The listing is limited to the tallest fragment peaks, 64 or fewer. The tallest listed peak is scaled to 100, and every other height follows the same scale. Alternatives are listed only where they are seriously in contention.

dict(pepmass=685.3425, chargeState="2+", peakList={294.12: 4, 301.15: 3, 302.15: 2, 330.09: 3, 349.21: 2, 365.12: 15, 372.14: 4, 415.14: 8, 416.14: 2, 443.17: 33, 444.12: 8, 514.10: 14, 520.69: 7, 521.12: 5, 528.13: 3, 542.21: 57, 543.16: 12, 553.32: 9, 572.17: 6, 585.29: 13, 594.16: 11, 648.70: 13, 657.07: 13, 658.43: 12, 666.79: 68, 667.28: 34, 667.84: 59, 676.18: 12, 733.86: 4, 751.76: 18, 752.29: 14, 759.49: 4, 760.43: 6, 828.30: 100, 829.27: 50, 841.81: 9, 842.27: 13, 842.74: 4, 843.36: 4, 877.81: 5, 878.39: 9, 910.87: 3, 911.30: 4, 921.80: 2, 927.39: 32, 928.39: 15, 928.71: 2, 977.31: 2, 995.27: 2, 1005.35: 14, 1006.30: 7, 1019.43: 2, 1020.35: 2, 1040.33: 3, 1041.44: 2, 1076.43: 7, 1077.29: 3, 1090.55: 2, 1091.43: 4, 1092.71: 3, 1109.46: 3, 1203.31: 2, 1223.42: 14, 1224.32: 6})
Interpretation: [-17.0265]-QAFLVDQGYAFK [0.99]
Mods: cyclisation to pyroglutamate on the N-terminus
Elemental formula: C66H92N14O18
Theoretical neutral mass: 1368.6714 Da
Precursor error: -0.7 ppm
Intensity explained: 56%
Backbone bonds with an ion: 9 of 11
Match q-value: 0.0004
Protein match: General transcription and DNA repair factor IIH helicase/translocase subunit XPB/SSL2 (SSL2, Q00578)
Species: Saccharomyces cerevisiae
Observed mass: 1368.670 Da
Interpreted peaks:
mz,ion
294.12,y2
330.09,b3
365.12,y3
415.14,a4
443.17,b4
444.12,b4 13C
520.69,y9++
528.13,y4
542.21,b5
543.16,b5 13C
585.29,y5
594.16,y10++
676.18,p-H2O++
828.30,y7
829.27,y7 13C
842.27,b8
927.39,y8
928.39,y8 13C
1005.35,b9
1006.30,b9 13C
1040.33,y9
1041.44,y9 13C
1076.43,b10
1077.29,b10 13C
1223.42,b11
1224.32,b11 13C

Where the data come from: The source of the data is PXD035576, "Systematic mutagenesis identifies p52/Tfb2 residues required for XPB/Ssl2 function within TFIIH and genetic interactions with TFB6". Derived from Saccharomyces cerevisiae. The digesting enzyme was trypsin. What were the spectra measured on? Orbitrap Eclipse. MS2 resolution: low (0.5 m/z tolerance).